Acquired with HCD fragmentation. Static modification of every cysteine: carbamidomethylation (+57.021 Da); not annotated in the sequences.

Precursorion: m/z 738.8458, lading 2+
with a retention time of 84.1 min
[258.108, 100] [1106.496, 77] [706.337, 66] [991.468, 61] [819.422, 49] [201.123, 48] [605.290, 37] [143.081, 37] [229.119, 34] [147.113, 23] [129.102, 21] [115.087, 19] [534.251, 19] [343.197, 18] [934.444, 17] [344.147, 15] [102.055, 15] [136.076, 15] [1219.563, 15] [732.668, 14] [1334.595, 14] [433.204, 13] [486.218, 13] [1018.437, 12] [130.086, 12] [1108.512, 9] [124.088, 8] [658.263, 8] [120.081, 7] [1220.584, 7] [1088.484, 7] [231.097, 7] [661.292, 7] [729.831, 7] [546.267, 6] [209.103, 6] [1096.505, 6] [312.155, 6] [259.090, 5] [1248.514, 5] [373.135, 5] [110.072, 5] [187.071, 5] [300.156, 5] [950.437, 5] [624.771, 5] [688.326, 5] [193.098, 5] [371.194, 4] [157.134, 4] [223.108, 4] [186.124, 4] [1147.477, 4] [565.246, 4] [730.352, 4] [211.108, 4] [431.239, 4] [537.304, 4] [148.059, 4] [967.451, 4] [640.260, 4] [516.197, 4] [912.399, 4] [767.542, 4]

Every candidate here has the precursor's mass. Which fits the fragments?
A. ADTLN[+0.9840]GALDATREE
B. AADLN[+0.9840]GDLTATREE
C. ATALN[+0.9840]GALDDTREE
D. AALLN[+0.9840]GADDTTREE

B, i.e. AADLN[+0.9840]GDLTATREE.

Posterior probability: 0.99
Fragment ions:
- imm. E, 102.055
- a2, 115.087
- b2, 143.081
- y1, 148.059
- internal AD, 187.071
- internal DL-CO, 201.123
- internal DL, 229.119
- b3, 258.108
- y2-H2O, 259.090
- internal ADL, 300.156
- a4, 343.197
- internal DLN[+0.9840], 344.147
- b4, 371.194
- y3, 433.204
- b5, 486.218
- y4, 534.251
- y5, 605.290
- b7-H2O, 640.260
- b7, 658.263
- y6-H2O, 688.326
- y6, 706.337
- parent-H2O++, 729.831
- y7, 819.422
- y8, 934.444
- y9, 991.468
- y10-H2O, 1088.484
- y10, 1106.496
- y12, 1334.595